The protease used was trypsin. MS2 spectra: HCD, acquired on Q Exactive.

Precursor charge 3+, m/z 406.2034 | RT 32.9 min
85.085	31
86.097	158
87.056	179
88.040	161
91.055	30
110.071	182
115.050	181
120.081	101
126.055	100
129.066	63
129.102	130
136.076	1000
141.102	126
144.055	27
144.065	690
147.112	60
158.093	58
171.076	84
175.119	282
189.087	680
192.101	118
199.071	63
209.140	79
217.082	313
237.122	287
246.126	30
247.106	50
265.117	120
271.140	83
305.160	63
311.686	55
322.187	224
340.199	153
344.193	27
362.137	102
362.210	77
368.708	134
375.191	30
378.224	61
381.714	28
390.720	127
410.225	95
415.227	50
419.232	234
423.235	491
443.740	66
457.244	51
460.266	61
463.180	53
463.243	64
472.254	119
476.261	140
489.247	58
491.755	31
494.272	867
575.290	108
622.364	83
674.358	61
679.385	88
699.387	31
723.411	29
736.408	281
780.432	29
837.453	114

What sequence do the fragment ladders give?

Given a precursor m/z of 406.2034 and a charge of 3+, the neutral mass equals 1215.588 Da.

y series from the C-terminal end, starting value H2O + H+ (19.018):
y1 175.119: +156.101 = R
y2 322.187: +147.068 = F
y3 423.235: +101.048 = T
y4 494.272: +71.037 = A
y ion 736.408: +242.136 = a gap (could be E + L/I, or K + N, in either order)
y ion 837.453: +101.045 = T
Subtract the last y ion from the whole peptide (MH+): 379.14 = a stretch that the mass alone does not identify

Partial sequence: (379.14 Da)T(242.136 Da)ATFR.

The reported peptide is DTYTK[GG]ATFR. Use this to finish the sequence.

379.14 Da is DTY, whose residues add up to 379.138.
242.136 Da is K[GG], whose residues add up to 242.138.
Total: 1215.588 Da calculated, 1215.588 Da from the precursor.

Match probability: 0.99
Fragment assignments: {"y1": 175.119, "y2": 322.187, "y3": 423.235, "y4": 494.272, "y5": 736.408, "y5++": 368.708, "y6": 837.453, "y6++": 419.232, "b2": 217.082, "y1-NH3": 158.093, "y2-NH3": 305.160, "y4-H2O": 476.261, "y6-H2O++": 410.225, "y7-H2O++": 491.755, "b2-H2O": 199.071, "b3-H2O": 362.137, "b4-H2O": 463.180, "a1": 88.040, "a2": 189.087, "internal TY-CO": 237.122, "internal TY-H2O": 247.106, "internal TY": 265.117, "internal TK[GG]": 344.193, "internal TK[GG]A": 415.227, "F immonium": 120.081, "Y immonium": 136.076}